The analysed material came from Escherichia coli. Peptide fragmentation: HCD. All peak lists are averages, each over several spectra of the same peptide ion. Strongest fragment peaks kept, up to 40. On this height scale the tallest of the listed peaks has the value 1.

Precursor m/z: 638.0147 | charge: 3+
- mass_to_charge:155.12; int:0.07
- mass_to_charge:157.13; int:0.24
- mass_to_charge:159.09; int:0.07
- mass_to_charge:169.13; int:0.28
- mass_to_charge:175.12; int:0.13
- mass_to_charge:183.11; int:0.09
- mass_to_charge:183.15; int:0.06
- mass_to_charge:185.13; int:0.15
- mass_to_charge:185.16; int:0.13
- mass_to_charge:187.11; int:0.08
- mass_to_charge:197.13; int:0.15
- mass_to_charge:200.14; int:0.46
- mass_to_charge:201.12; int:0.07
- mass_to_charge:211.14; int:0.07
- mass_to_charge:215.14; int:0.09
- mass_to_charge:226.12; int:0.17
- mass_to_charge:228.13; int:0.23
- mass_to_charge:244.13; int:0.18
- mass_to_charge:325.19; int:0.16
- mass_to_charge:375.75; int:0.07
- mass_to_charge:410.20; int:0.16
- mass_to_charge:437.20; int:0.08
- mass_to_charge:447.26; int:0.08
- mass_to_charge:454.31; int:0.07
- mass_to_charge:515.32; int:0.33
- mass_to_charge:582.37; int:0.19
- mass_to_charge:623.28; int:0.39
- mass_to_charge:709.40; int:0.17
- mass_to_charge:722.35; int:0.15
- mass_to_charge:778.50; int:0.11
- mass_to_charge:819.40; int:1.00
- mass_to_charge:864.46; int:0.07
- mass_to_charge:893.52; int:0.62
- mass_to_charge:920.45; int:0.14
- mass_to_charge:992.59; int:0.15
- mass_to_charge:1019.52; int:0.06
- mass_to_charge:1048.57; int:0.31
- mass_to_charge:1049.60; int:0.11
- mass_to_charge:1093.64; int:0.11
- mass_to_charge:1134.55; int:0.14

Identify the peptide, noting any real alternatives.
1) ALLRQPVDVTPVWMMR [firm]

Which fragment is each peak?
157.13 a2+; 159.09 imm(W); 169.13 int. PV-CO; 175.12 y1+; 183.11 int. VT-H2O; 185.13 b2+; 197.13 int. PV; 201.12 int. VT; 226.12 int. QP; 325.19 int. QPV; 410.20 y6++; 437.20 y3+; 447.26 b8++; 454.31 b4+; 582.37 b5+; 623.28 y4+; 722.35 y5+; 778.50 b7+; 819.40 y6+; 864.46 y14++; 893.52 b8+; 920.45 y7+; 992.59 b9+; 1019.52 y8+; 1093.64 b10+; 1134.55 y9+

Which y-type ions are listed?
y1, y3, y4, y5, y6, y7, y8, y9 and y14.

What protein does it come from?
Uroporphyrinogen decarboxylase (hemE, P29680), residues 12 to 27.

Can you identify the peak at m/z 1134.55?
Ion: y9+. m/z: 1134.55. Corresponds to the last 9 residues (DVTPVWMMR), charge 1+.

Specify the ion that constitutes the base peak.
mz=819.40; ion=y6+; description=the last 6 residues (PVWMMR), charge 1+